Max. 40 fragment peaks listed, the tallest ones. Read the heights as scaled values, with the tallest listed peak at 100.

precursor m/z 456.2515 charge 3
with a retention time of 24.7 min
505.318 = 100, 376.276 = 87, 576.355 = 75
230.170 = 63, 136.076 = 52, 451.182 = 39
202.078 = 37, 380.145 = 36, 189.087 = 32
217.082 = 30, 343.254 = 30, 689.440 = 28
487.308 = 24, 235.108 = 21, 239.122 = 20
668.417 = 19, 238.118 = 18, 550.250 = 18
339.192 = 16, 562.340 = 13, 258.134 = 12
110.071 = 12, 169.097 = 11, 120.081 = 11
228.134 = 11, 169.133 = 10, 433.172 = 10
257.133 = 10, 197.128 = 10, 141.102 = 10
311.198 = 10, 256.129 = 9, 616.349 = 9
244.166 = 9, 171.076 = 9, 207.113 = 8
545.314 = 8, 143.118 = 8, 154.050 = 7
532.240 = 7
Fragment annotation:
- y1, 376.276
- y2, 505.318
- y3, 576.355
- y4, 689.440
- b2, 217.082
- b3, 380.145
- b4, 451.182
- b5, 550.250
- y2-H2O, 487.308
- b4-H2O, 433.172
- b5-H2O, 532.240
- a2, 189.087
- internal YA-CO, 207.113
- internal VQ, 228.134
- internal YA, 235.108
- immonium Y, 136.076
- whole tag, 230.170
Proposed peptide: SEYAVQLAEK(tmt) (confidence 99%)
Elemental formula: C58[13C]4H100N13[15N]O20; Calculated mass: 1365.7343 Da; Precursor error: -1.2 ppm; Explained intensity: 67%; Bond coverage: 8 of 9; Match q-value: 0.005; Measured neutral mass: 1365.733 Da

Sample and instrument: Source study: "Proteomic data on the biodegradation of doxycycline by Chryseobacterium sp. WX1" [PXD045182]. The sample under study is from Chryseobacterium sp. P567. Conditions of this sample: strain: WX1; material: cells; time: 24 h; medium: doxycycline degradation medium. The peptides come from proteins digested with trypsin. Acquired on Orbitrap Exploris 480 with HCD.